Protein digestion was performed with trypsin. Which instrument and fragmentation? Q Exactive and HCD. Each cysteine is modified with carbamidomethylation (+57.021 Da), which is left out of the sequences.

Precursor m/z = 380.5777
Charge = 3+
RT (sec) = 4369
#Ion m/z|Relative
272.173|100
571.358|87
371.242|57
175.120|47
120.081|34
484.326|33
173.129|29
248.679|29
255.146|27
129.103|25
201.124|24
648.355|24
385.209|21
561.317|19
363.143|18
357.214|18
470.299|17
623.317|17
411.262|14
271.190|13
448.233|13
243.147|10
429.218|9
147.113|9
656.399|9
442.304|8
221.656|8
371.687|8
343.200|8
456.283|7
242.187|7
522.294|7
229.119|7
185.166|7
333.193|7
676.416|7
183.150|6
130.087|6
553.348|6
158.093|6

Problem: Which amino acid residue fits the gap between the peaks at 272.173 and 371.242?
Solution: Subtraction gives 99.069, which matches the residue mass of valine (V) (99.068).

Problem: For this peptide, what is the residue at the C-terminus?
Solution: Arginine (R)

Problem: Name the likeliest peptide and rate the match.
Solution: LKDIVSLVPR (confidence 99%)

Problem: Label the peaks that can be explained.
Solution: y1 = 175.120, y2 = 272.173, y3 = 371.242, y4 = 484.326, y5 = 571.358, b2 = 242.187, b3 = 357.214, b4 = 470.299, b6 = 656.399, y1-NH3 = 158.093, y2-NH3 = 255.146, y5-H2O = 553.348, a4 = 442.304, SL-CO internal = 173.129, SL internal = 201.124, DI internal = 229.119, KDIV internal = 456.283

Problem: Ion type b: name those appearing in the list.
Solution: b2, b3, b4 and b6.